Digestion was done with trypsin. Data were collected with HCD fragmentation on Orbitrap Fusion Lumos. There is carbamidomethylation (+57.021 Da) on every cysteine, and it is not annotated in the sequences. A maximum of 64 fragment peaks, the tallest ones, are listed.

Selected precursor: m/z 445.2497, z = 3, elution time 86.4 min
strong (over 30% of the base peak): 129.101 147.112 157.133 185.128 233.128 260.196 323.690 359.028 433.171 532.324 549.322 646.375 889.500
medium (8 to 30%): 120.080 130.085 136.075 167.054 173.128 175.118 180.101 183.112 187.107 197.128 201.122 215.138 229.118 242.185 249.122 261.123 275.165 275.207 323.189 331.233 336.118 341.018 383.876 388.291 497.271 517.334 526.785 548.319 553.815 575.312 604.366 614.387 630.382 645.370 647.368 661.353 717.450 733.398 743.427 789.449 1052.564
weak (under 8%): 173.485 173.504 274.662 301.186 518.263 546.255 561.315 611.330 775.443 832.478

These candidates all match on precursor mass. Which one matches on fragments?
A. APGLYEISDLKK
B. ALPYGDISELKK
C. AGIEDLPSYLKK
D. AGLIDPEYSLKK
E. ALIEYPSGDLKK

Option B, ALPYGDISELKK.

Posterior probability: 0.99
Annotation:
- 129.101: y1-H2O
- 130.085: y1-NH3
- 136.075: imm Y
- 147.112: y1
- 157.133: a2
- 185.128: b2
- 275.207: y2
- 336.118: int. YGD
- 383.876: y10+++
- 388.291: y3
- 433.171: int. PYGD
- 517.334: y4
- 526.785: y9++
- 546.255: int. PYGDI
- 575.312: y10++
- 604.366: y5
- 717.450: y6
- 832.478: y7
- 889.500: y8
- 1052.564: y9